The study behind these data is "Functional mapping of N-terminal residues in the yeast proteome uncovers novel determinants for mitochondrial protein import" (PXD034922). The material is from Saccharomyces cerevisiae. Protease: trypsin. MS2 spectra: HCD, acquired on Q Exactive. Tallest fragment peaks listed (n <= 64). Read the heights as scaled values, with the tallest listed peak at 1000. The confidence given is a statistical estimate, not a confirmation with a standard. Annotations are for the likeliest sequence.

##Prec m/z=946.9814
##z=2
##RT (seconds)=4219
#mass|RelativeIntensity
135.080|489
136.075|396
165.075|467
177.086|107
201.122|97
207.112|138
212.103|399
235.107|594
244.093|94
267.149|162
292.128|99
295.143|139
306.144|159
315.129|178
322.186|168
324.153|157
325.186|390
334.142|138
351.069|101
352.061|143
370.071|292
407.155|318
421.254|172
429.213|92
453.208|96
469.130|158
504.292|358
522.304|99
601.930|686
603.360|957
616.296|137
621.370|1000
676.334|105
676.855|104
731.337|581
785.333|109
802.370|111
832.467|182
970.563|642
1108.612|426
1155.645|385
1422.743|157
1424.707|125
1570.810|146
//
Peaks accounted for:
177.09 → y2
324.15 → y3
785.33 → y7
322.19 → b3
421.25 → b4
522.30 → b5
621.37 → b6
832.47 → b8
1108.61 → b10
1422.74 → b13
306.14 → y3-H2O
453.21 → y4-H2O
504.29 → b5-H2O
603.36 → b6-H2O
315.13 → int. QDA
325.19 → int. PNL
407.16 → int. YQD
731.34 → int. PNLYQD
136.08 → imm Y
Top hit: LAHVTVPNLYQDAFFSA (99%)
Modifications: none; Chemical formula: C89H129N21O25; Precursor mass error: +0.7 ppm; Cleavages seen: 9 of 16; From protein: N-alpha-acetyltransferase NAT5 (NAT5, Q08689); Residues: 22-38; Taxon: Saccharomyces cerevisiae; Cleavage: one end was not made by the enzyme; Residues whose order the peaks leave open: L1-H3, P7-N8, L9-Y10, Q11-A13, S16-A17